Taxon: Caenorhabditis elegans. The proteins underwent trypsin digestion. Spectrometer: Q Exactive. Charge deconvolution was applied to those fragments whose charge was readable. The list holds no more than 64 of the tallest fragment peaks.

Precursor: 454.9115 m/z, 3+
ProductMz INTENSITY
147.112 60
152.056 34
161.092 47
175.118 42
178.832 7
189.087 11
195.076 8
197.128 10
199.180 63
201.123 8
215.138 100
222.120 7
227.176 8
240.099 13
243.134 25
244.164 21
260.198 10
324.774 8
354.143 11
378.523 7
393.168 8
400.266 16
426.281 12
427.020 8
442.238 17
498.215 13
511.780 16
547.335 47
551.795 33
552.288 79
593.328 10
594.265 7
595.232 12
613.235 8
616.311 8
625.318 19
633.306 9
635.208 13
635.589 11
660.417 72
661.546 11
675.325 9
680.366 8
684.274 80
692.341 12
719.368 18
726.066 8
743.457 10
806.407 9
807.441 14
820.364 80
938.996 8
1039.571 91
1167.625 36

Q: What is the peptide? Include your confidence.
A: LEQNAM[+15.9949]LFRPK
Confidence in the match: 99%

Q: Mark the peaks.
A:
147.112	y1
215.138	a2
243.134	b2
244.164	y2
400.266	y3
547.335	y4
552.288	y9-17^2
616.311	y10-18^2
625.318	y10^2
660.417	y5
743.457	y6-64
807.441	y6

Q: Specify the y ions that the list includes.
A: y1, y2, y3, y4, y5, y6 and y10.

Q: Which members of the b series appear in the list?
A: b2.